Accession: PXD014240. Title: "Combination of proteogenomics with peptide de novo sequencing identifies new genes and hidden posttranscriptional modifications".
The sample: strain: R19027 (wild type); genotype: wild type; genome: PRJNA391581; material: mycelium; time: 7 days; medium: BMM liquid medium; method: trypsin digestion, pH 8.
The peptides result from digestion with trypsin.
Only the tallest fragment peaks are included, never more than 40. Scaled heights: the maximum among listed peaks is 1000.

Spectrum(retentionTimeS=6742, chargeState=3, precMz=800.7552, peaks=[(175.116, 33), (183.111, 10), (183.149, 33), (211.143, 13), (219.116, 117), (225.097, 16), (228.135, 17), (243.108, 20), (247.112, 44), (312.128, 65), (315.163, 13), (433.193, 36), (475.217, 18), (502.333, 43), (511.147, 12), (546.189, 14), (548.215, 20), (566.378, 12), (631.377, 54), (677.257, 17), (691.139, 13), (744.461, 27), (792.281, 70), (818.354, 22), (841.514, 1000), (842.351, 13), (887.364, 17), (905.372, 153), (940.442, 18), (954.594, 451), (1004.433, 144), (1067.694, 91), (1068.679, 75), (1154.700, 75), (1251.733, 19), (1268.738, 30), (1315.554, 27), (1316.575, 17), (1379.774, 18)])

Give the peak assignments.
175.116 is y1 +R, 502.333 is y4 +TLI, 631.377 is y5 +E, 744.461 is y6 +L, 841.514 is y7 +P, 954.594 is y8 +L, 1067.694 is y9 +I, 1154.700 is y10 +S, 1268.738 is y11 +N, 247.112 is b2 +M(ox)V, 433.193 is b3 +W, 548.215 is b4 +D, 677.257 is b5 +E, 792.281 is b6 +D, 905.372 is b7 +L, 1004.433 is b8 +V, 1251.733 is y11-NH3, 1379.774 is y12-NH3, 183.111 is b2-CH4SO, 887.364 is b7-H2O, 940.442 is b8-CH4SO, 1315.554 is b11-H2O, 219.116 is a2, 183.149 is int(LP-CO), 211.143 is int(LP), 228.135 is int(VQ), 243.108 is int(QN), 315.163 is int(NSI)

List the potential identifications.
M(ox)VWDEDLVQNSILPLETLIR
Probability: 0.99
Other candidates: n/a